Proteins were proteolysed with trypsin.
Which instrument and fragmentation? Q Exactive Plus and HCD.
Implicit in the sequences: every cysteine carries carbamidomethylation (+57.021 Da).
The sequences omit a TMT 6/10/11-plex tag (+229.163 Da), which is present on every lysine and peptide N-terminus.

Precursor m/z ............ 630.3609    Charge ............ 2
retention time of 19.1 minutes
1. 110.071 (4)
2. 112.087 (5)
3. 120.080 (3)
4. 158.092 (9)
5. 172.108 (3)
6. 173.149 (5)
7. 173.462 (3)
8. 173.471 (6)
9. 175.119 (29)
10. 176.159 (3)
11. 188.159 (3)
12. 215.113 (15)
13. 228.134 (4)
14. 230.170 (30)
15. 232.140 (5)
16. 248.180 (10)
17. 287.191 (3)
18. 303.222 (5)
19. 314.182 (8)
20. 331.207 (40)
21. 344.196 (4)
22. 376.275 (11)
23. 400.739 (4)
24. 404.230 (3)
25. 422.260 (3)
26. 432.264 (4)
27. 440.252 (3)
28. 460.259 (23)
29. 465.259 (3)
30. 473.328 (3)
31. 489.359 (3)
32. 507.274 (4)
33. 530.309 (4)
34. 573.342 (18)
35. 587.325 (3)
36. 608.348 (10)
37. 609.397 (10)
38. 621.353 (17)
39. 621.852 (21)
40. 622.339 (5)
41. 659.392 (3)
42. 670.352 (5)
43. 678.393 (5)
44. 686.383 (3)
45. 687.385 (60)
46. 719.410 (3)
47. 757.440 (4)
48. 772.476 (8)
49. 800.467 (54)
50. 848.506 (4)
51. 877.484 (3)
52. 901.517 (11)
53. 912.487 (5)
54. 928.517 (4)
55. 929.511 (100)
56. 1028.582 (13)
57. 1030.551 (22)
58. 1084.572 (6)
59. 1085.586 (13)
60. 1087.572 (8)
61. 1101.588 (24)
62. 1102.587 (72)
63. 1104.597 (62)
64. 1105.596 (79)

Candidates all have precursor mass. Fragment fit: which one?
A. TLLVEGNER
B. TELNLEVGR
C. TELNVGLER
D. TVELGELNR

TELNLEVGR, candidate B. Totals of matched b and y ions: 4 for A, 13 for B, 10 for C and 4 for D.

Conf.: almost certain
Fragment ions: y1 (175.119), y2 (232.140), y3 (331.207), y6^2 (344.196), y7^2 (400.739), y8^2 (465.259), b2 (460.259), b3 (573.342), b4 (687.385), b5 (800.467), b6 (929.511), b7 (1028.582), b8 (1085.586), y1-NH3 (158.092), y2-NH3 (215.113), y3-NH3 (314.182), b4-NH3 (670.352), b6-NH3 (912.487), a1 (303.222), a2 (432.264), a4 (659.392), a5 (772.476), a6 (901.517), prec-H2O^2 (621.353), prec-NH3^2 (621.852), int(LN) (228.134), immonium R-NH3 (112.087), intact tag (230.170)